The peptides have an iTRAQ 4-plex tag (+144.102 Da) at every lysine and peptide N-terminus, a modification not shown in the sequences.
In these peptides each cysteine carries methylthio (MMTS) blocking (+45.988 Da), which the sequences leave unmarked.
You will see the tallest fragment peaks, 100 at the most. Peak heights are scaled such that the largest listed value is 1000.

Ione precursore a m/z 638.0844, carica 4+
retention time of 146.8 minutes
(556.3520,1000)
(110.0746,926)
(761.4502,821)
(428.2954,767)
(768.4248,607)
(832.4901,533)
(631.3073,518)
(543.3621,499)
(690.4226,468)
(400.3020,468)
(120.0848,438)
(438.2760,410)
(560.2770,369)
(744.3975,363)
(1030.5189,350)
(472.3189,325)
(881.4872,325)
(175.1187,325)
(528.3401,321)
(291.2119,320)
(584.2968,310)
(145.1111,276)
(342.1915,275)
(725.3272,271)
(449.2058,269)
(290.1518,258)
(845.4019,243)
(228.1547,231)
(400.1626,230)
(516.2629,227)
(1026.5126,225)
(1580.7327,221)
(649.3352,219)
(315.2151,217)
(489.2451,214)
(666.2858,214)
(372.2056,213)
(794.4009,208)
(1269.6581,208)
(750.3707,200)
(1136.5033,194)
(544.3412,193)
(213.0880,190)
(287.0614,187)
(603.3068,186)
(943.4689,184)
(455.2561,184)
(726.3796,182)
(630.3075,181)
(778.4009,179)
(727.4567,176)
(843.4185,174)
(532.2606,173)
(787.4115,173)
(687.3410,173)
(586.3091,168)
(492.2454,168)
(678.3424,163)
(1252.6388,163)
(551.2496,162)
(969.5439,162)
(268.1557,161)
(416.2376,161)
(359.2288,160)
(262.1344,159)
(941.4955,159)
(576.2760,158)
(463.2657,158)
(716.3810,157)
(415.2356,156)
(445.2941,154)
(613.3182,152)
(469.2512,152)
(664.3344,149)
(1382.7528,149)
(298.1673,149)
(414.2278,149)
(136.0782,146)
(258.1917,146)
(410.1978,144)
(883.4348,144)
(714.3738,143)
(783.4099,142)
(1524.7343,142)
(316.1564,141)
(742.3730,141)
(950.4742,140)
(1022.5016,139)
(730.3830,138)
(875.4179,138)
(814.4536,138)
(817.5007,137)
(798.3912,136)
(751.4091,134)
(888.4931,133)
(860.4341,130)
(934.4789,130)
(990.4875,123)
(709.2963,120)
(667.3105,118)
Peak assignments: 175.1187 y1 +R, 472.3189 y4 +ILA, 543.3621 y5 +A, 690.4226 y6 +F, 761.4502 y7 +A, 832.4901 y8 +A, 969.5439 y9 +H, 1269.6581 y12 +NEG, 1382.7528 y13 +L, 258.1917 b1 +L, 315.2151 b2 +G, 428.2954 b3 +I, 556.3520 b4 +Q, 768.4248 b6 +PD, 1030.5189 b8 +IC, 584.2968 b9++ +H, 1580.7327 b13, 228.1547 y4-NH3++, 1252.6388 y12-NH3, 751.4091 b6-NH3, 400.3020 a3
Top hit: LGIQPDICHLNEGHAAFAILAR
Est. probability: 0.99
PTMs: only the fixed ones; Mass error: -3.1 ppm; Intensity explained: 33%; Bonds covered: 15 of 21; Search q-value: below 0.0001; Species: Acidithiobacillus ferrooxidans; Order not fixed by the main ion series: P5-D6, I7-C8, N11-G13, I19-A21

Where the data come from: Species: Acidithiobacillus ferrooxidans ATCC 53993. Recorded for this sample: strain: ATCC 53993; material: cells; itraq mix: control (114), adapted to 100 mM CdSO4 (115), 60 min shock in 75 mM CdSO4 (116). Protein digestion was performed with trypsin. Instrument | TripleTOF 5600.